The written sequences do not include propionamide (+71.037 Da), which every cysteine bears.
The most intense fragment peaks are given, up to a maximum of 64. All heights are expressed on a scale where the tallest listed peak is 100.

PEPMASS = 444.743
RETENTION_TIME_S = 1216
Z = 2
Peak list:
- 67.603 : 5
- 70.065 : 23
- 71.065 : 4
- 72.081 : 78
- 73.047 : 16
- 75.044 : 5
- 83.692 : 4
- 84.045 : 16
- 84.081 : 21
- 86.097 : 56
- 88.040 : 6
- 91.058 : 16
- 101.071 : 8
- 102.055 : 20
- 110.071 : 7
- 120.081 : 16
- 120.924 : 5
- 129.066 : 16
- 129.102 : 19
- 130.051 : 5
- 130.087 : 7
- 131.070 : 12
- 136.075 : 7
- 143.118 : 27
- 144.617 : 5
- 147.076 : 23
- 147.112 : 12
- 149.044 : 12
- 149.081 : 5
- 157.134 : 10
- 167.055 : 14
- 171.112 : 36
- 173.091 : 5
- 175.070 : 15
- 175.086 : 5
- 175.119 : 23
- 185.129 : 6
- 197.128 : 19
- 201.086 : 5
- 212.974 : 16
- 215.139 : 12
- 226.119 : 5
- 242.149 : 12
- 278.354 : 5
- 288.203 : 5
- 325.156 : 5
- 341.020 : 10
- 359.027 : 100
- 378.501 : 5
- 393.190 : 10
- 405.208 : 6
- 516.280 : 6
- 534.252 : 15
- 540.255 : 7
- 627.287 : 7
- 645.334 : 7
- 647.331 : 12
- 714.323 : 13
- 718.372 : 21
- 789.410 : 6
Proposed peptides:
#1 VAALETER | 99%
Chemical formula: C37H65N11O14 | Calculated monoisotopic mass: 887.4712 Da | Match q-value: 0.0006 | Organism: Bos taurus | Precursor neutral mass: 887.471 Da | Order not shown by the fragments: T6-E7
Identified fragments: 175.119: y(1) | 405.208: y(3) | 534.252: y(4) | 647.331: y(5) | 718.372: y(6) | 789.410: y(7) | 171.112: b(2) | 242.149: b(3) | 143.118: a(2) | 72.081: imm(V) | 84.045: imm(E-H2O) | 86.097: imm(L/I) | 102.055: imm(E)

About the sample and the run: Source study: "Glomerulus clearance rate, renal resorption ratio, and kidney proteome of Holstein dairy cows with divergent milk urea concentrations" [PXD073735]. Organism of origin: Bos taurus. Recorded for this sample: strain: German Holstein; material: kidney cortex and medulla; medium: total mixed ration, 15% crude protein. Digested with trypsin. Mass spectrometer: Q Exactive HF.